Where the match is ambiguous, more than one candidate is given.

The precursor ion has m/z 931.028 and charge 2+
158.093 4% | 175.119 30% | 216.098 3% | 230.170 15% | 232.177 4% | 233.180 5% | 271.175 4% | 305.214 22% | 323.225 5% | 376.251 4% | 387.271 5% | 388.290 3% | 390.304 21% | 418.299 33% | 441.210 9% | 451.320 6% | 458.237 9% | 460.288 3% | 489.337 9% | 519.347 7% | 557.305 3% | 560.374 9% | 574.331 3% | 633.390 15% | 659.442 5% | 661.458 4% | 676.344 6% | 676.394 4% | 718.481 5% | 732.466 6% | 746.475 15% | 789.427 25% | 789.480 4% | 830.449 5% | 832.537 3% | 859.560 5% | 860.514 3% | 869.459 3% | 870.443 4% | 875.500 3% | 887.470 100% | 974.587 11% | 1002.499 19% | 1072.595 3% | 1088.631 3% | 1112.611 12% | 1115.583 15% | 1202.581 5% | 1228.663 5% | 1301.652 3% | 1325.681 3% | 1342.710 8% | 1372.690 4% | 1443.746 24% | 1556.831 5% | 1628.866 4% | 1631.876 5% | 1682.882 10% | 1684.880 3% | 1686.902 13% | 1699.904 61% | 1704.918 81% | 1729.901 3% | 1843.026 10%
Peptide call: (+304.21)-LTNILDGGAQNTALR
Chance of being right: 99%
Modified residues: a TMTpro tag on the N-terminus | Monoisotopic mass: 1860.0390 Da | Bond coverage: 11 of 14 | Source protein: Peroxisomal acyl-coenzyme A oxidase 2 (ACOX2, Q99424) | Protein positions: 36-50 | Protein's organism: Homo sapiens | Order not shown by the fragments: A9-Q10, T12-L14
What each peak is:
- y(1), 175.12
- y(4), 460.29
- y(5), 574.33
- y(8), 830.45
- y(9), 887.47
- y(10), 1002.50
- y(11), 1115.58
- y(12), 1228.66
- y(13), 1342.71
- y(14), 1443.75
- b(1), 418.30
- b(2), 519.35
- b(3), 633.39
- b(4), 746.48
- b(5), 859.56
- b(6), 974.59
- b(8), 1088.63
- y(1)-NH3, 158.09
- y(2)-NH3, 271.18
- y(5)-NH3, 557.31
- y(9)-H2O, 869.46
- y(9)-NH3, 870.44
- y(13)-NH3, 1325.68
- b(13)-NH3, 1556.83
- a(1), 390.30
- a(4), 718.48
- TN internal, 216.10
- cleaved tag, 305.21

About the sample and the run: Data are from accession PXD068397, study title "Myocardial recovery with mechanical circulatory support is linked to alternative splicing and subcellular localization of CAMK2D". Sample source (organism): Homo sapiens. Digest: trypsin. These spectra were measured on Q Exactive HF-X. Fragment peaks have been charge-reduced to 1+ wherever their charge could be determined.